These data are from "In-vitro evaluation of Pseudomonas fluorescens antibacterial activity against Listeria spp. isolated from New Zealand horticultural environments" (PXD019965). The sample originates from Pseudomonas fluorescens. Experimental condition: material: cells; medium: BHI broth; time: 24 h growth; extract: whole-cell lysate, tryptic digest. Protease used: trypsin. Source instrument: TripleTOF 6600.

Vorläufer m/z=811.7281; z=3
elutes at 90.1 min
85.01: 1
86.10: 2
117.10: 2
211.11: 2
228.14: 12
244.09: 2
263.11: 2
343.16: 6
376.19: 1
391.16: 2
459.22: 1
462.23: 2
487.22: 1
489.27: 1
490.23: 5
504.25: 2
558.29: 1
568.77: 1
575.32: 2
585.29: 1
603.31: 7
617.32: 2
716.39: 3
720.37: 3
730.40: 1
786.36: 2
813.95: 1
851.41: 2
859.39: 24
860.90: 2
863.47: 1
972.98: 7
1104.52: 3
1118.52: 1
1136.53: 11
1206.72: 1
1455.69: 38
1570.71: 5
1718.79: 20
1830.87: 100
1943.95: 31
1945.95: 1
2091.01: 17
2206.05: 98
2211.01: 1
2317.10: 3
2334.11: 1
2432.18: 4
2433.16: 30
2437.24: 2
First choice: VQDFILFDYRPGMMGTTSQAR, probability 99%
Chemical formula: C107H165N29O32S2
Theoretical neutral mass: 2432.1617 Da
Precursor error: +0.3 ppm
Backbone bonds with an ion: 11 of 20
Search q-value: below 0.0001
Peak annotations: 1830.87 is y16+ | 2206.05 is y19+ | 1455.69 is y13+ | 1943.95 is y17+ | 859.39 is y15++ | 2091.01 is y18+ | 228.14 is b2+ | 1136.53 is y11+ | 603.31 is b5+ | 343.16 is b3+ | 1570.71 is y14+ | 490.23 is b4+ | 2317.10 is y20-NH3+ | 716.39 is b6+ | 720.37 is y7+ | 211.11 is b2-NH3+ | 86.10 is imm L/I | 575.32 is a5+ | 244.09 is int(QD) | 851.41 is y8+ | 391.16 is int(QDF) | 376.19 is int(DFI) | 585.29 is b5-H2O+ | 2334.11 is y20+ | 1118.52 is y11-H2O+ | 863.47 is b7+ | 568.77 is y11++